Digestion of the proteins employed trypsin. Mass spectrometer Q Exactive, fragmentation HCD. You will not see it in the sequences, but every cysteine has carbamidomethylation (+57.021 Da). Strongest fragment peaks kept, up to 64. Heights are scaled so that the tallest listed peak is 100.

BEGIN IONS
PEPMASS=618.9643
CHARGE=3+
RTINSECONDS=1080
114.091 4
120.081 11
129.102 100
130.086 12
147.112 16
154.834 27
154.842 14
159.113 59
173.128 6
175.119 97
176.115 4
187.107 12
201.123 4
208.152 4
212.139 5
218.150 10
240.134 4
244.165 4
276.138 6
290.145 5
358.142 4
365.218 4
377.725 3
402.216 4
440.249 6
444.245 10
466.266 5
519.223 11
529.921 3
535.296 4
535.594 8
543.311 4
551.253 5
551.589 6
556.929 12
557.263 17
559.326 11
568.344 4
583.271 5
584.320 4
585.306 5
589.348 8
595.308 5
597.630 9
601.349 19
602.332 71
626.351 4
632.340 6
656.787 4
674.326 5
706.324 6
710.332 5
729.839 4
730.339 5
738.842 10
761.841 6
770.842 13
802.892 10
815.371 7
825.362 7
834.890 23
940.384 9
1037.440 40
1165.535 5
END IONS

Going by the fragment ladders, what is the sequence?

The precursor is at m/z 618.9643, its charge is 3+, and its neutral mass is 1853.871 Da.

y ladder from the C-terminus, baseline water + proton = 19.018:
y1 147.112: +128.094 = K
y2 218.150: +71.038 = A
y3 365.218: +147.068 = F
y4 466.266: +101.048 = T
y5 595.308: +129.042 = E
y6 710.332: +115.024 = D
y7 825.362: +115.030 = D
y8 940.384: +115.022 = D
y9 1037.440: +97.056 = P
y10 1165.535: +128.095 = K
MH+ - last y ion: 689.34 = an open gap

Reading the b ions from the N-terminus, with a proton (1.007) as the start:
b2 187.107: +186.100 = possibly S + V
b4 444.245: +257.138 = possibly E + K, or R + T
b5 543.311: +99.066 = V

Joining the ladders at b 543.311 and y 1165.535: 147.04 = M(+15.99)

These steps get as far as (186.100 Da)(257.138 Da)VM[Oxidation]KPDDDETFAK, leaving the gaps open.

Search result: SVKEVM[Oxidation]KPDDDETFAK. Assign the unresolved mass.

- SV: calculated 186.100, observed 186.100
- KE: calculated 257.138, observed 257.138
Peptide mass: 1853.872 Da (calculated).

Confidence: firm, 99%
Fragment matches:
- F immonium, 120.081
- y1-H2O, 129.102
- y1-NH3, 130.086
- y1, 147.112
- a2, 159.113
- b2, 187.107
- y2-NH3, 201.123
- y2, 218.150
- y3, 365.218
- b4, 444.245
- y4, 466.266
- y9++, 519.223
- b5, 543.311
- y14+++, 556.929
- y14+++ isotope, 557.263
- y10++, 583.271
- y5, 595.308
- prec-CH4SO+++, 597.630
- b6-CH4SO, 626.351
- y11++, 656.787
- y12-CH4SO++, 674.326
- y12++, 706.324
- y6, 710.332
- y13-CH4SO++, 738.842
- y13-H2O++, 761.841
- y13++, 770.842
- y14-CH4SO++, 802.892
- y7, 825.362
- y14++, 834.890
- y8, 940.384
- y9, 1037.440
- y10, 1165.535